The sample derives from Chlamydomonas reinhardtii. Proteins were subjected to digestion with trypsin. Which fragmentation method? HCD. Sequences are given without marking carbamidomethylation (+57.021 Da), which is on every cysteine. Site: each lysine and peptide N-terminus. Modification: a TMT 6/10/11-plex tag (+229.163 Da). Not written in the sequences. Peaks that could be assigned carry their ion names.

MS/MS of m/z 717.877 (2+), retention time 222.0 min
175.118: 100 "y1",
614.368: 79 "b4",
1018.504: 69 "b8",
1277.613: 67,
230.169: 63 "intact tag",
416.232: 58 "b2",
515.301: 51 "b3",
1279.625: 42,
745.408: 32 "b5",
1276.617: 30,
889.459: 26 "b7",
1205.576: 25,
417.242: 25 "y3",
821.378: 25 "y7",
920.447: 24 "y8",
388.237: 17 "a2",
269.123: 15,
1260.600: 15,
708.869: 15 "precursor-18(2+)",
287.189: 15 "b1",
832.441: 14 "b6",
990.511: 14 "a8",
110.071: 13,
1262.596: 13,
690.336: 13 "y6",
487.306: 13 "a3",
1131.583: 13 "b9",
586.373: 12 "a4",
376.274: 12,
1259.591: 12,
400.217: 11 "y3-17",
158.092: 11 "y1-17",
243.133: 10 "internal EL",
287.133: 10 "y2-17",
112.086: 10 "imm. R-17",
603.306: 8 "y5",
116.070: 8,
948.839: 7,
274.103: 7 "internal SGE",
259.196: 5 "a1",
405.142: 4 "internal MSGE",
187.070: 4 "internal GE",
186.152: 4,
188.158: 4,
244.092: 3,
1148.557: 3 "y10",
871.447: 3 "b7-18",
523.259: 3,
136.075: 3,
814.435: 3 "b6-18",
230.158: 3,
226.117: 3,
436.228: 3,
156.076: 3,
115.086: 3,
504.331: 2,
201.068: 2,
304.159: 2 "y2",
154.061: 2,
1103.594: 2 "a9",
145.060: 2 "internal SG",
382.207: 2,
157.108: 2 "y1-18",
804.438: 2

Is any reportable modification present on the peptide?
Negative.

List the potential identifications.
GEVVMSGELER [99%]

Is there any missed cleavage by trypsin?
It has none.